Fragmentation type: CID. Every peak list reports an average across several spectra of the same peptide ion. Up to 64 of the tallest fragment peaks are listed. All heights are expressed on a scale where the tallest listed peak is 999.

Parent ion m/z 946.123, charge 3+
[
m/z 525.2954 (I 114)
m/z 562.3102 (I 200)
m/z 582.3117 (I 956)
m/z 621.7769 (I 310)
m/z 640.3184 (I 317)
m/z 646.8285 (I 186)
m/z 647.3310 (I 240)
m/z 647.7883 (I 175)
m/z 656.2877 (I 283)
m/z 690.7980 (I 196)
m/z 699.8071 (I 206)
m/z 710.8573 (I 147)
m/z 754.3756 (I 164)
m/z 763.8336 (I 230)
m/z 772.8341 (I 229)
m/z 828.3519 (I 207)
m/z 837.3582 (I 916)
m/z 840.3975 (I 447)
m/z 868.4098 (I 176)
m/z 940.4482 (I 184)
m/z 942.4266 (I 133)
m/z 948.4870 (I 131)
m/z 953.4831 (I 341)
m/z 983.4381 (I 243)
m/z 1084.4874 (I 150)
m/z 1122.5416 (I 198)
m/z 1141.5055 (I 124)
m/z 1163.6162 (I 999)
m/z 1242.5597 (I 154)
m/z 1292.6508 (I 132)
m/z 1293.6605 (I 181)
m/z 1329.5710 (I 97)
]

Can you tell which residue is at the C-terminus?
Residue: lysine (K).

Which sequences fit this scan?
LPTVNDPMDTGTSSQEPILDYSQLSK (fairly confident, 95%)

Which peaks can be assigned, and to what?
- b5, 525.2954
- y5, 562.3102
- y10++, 582.3117
- b6, 640.3184
- y11++, 646.8285
- y11++ M+1, 647.3310
- y12++, 710.8573
- y13++, 754.3756
- y7, 840.3975
- b8, 868.4098
- parent-NH3+++, 940.4482
- y8, 953.4831
- b9, 983.4381
- b10, 1084.4874
- b11, 1141.5055
- y10, 1163.6162
- b12, 1242.5597
- y11, 1292.6508
- y11 M+1, 1293.6605
- b13, 1329.5710

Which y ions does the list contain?
y5, y7, y8, y10, y11, y12 and y13.